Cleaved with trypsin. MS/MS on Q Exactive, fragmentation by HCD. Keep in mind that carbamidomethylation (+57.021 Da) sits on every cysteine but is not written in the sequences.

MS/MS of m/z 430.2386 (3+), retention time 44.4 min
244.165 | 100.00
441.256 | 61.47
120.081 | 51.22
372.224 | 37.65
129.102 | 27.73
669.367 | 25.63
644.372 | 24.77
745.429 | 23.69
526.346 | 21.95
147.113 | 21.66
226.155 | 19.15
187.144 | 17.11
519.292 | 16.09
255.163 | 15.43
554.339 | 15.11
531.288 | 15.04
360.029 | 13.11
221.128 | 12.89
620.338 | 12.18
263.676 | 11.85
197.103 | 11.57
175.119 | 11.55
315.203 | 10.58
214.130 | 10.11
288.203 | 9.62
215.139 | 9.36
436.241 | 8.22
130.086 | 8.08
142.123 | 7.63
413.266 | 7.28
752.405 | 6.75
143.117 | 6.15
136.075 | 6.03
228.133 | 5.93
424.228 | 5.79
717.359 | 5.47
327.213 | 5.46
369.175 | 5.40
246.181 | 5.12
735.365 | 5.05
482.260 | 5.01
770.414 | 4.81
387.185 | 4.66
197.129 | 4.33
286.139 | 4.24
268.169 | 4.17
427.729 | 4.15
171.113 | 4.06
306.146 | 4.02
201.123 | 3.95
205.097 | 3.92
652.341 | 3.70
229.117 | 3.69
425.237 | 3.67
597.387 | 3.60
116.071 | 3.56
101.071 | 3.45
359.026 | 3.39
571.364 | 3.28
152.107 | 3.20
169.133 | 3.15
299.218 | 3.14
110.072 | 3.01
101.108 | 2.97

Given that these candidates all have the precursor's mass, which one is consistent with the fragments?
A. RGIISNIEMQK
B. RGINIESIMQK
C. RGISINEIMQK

Option B: RGINIESIMQK. Matched b and y ions by option: 3 for A, 9 for B and 5 for C.

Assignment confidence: 99%
Labelled peaks:
101.071  imm. Q
101.108  imm. K
129.102  y1-18
130.086  y1-17
147.113  y1
197.103  b2-17
214.130  b2
221.128  b4^2
299.218  a3
327.213  b3
441.256  b4
519.292  y4
526.346  a5
554.339  b5
717.359  y6-18
735.365  y6
752.405  b7-18
770.414  b7